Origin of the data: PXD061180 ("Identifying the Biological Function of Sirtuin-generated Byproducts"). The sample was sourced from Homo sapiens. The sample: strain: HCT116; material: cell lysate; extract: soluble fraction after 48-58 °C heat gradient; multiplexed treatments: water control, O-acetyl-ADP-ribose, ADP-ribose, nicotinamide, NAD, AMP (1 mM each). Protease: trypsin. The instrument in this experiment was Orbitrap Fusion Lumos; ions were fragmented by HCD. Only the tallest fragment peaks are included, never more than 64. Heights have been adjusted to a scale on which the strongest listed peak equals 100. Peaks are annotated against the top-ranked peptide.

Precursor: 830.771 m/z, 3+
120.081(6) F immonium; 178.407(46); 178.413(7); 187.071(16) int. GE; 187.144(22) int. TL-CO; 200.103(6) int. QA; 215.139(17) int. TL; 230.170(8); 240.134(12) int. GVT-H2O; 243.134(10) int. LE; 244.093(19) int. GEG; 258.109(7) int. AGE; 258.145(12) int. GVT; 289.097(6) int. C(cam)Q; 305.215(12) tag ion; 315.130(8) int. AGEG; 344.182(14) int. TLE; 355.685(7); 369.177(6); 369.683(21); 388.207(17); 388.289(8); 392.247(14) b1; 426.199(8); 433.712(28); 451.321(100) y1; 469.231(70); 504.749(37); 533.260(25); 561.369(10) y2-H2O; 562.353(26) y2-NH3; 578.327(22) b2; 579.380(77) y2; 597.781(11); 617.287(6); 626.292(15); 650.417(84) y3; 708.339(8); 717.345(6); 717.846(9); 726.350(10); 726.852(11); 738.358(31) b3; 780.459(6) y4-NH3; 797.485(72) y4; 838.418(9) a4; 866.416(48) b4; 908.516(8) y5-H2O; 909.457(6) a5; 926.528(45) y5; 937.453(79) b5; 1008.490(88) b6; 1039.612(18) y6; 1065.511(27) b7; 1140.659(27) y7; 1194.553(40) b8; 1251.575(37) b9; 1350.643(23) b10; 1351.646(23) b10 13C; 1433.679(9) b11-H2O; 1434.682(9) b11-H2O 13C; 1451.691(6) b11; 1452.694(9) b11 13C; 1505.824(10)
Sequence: (tmtpro)-SWC(cam)QAAGEGVTLEFAQK(tmtpro) (0.99)
Modifications: a TMTpro tag on the N-terminus, carbamidomethylation on C3 and a TMTpro tag on K17
Calculated mass: 2489.2870 Da
Backbone bonds with an ion: 16 of 16
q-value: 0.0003
Protein's organism: Homo sapiens
Measured neutral mass: 2489.291 Da
Peptide ends: one end was not made by the enzyme
Residues whose order the peaks leave open: none